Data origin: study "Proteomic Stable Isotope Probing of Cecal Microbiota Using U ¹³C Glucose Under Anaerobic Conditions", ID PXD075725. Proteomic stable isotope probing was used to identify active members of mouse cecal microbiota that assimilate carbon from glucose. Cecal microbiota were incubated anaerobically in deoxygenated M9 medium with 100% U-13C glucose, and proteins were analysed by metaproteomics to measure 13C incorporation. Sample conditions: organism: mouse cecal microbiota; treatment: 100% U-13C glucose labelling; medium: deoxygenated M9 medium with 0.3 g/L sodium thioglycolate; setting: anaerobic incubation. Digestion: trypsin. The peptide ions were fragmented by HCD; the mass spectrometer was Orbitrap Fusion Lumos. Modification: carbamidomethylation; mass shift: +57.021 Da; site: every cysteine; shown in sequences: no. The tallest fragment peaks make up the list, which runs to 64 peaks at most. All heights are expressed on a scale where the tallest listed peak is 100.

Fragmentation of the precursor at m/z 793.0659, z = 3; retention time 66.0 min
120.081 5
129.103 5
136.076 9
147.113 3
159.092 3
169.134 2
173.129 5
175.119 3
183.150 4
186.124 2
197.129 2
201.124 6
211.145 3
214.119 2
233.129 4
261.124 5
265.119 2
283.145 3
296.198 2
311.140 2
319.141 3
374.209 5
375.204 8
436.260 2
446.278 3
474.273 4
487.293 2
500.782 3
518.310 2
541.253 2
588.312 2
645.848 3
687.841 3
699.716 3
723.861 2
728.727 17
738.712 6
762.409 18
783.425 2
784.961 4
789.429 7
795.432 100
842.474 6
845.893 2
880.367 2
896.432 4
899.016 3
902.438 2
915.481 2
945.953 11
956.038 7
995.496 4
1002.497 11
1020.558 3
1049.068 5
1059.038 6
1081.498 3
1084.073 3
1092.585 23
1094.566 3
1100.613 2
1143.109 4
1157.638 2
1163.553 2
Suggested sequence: YPIISIEDGLGERDWDGWKK [probable, 90%]
Precursor mass error: +0.4 ppm | Share of listed intensity explained: 20% | Bonds covered: 9 of 19 | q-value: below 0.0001 | Observed mass: 2376.176 Da | Order not shown by the fragments: E7-D8, G9-D16, G17-K19
Matched peaks: 129.10 [y1-H2O], 136.08 [imm(Y)], 147.11 [y1], 159.09 [imm(W)], 233.13 [a2], 261.12 [b2], 374.21 [b3], 487.29 [b4], 518.31 [y4], 723.86 [y12++], 738.71 [y19+++], 845.89 [y14++], 902.44 [y15++], 945.95 [y16++], 1002.50 [y17++], 1059.04 [y18++]